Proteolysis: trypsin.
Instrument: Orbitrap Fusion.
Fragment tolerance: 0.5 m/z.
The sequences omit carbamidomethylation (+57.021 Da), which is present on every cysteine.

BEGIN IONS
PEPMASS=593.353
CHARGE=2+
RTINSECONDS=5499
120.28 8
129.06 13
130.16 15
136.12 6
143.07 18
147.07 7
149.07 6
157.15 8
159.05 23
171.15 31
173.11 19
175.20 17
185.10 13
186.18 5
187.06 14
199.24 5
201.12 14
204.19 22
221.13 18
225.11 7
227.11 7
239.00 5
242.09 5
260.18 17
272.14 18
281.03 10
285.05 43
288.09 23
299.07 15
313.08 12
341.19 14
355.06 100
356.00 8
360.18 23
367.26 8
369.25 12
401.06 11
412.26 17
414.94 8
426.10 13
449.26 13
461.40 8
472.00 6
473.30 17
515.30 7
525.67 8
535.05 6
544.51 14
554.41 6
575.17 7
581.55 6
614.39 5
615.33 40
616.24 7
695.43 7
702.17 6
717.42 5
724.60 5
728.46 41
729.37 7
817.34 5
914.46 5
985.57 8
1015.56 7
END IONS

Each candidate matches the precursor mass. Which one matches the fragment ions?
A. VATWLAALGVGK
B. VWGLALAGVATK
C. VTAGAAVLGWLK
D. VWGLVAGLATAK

Answer: A, VATWLAALGVGK. Matches among the b and y ions: 11 for A, 1 for B, 7 for C and 2 for D.

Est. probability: 99%
Peak identities: 129.06 y1-18 | 130.16 y1-17 | 143.07 a2 | 147.07 y1 | 159.05 immonium W | 171.15 b2 | 187.06 y2-17 | 204.19 y2 | 272.14 b3 | 285.05 y3-18 | 360.18 y4 | 473.30 y5 | 614.39 a6 | 615.33 y7 | 616.24 y7 M+1 | 695.43 b7-18 | 728.46 y8 | 729.37 y8 M+1 | 914.46 y9 | 1015.56 y10